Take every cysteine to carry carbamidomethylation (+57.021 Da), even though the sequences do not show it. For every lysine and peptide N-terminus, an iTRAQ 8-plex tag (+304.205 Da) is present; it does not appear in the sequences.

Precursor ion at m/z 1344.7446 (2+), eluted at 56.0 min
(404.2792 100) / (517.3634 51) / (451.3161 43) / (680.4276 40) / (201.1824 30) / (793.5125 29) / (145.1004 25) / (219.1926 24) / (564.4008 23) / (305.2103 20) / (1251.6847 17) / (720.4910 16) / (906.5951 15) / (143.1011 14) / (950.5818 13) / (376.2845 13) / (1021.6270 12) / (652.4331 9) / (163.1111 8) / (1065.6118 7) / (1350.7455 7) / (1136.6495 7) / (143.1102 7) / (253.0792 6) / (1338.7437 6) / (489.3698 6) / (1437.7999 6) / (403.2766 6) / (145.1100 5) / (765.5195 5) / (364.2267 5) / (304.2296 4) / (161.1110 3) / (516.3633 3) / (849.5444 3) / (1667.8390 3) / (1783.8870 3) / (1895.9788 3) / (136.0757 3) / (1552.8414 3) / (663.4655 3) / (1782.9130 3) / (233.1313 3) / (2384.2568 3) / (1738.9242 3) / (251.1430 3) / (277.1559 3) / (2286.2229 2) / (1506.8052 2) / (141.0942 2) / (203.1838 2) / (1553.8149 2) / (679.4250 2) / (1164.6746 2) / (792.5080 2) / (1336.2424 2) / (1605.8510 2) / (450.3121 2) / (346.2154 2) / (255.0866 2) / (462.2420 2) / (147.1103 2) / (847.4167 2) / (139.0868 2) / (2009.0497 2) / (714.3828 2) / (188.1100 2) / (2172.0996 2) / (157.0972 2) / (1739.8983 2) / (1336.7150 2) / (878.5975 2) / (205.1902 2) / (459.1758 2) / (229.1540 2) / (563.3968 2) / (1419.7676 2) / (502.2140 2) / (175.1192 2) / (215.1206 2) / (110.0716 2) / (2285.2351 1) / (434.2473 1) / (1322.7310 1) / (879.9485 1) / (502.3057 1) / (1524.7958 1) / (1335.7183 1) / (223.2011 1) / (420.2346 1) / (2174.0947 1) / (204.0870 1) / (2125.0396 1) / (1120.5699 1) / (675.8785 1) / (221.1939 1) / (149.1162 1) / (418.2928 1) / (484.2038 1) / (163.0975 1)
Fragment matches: y(1)+ = 451.3161, y(2)+ = 564.4008, y(3)+ = 663.4655, y(4)+ = 720.4910, y(5)+ = 849.5444, y(6)+ = 950.5818, y(7)+ = 1065.6118, y(8)+ = 1164.6746, y(10)+ = 1338.7437, y(12)+ = 1552.8414, y(13)+ = 1667.8390, y(14)+ = 1782.9130, y(15)+ = 1895.9788, y(16)+ = 2009.0497, y(17)+ = 2172.0996, y(18)+ = 2285.2351, b(1)+ = 404.2792, b(2)+ = 517.3634, b(3)+ = 680.4276, b(4)+ = 793.5125, b(5)+ = 906.5951, b(6)+ = 1021.6270, b(7)+ = 1136.6495, b(8)+ = 1251.6847, b(9)+ = 1350.7455, b(10)+ = 1437.7999, b(11)+ = 1524.7958, b(13)+ = 1738.9242, b(10)-H2O+ = 1419.7676, b(11)-H2O+ = 1506.8052, b(12)-H2O+ = 1605.8510, a(1)+ = 376.2845, a(2)+ = 489.3698, a(3)+ = 652.4331, a(4)+ = 765.5195, a(5)+ = 878.5975, parent-H2O++ = 1335.7183, parent-NH3++ = 1336.2424, GV internal = 157.0972, IY internal = 277.1559, imm(Y) = 136.0757, intact tag = 305.2103, y(18)+ isotope = 2286.2229
Proposed peptide: VIYLLDDDVSSVDTEGVLK (near certain)
PTMs: only the fixed ones | Elemental formula: C106[13C]14H198N26[15N]2O40 | Precursor error: +0.6 ppm | Matched intensity: 69% | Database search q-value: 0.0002

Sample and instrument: The analysed material came from Penaeus vannamei. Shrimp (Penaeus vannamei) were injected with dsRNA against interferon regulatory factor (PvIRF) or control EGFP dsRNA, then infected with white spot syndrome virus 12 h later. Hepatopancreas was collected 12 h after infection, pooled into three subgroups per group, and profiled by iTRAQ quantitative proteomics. Digestion protease: trypsin. The data come from Q Exactive HF.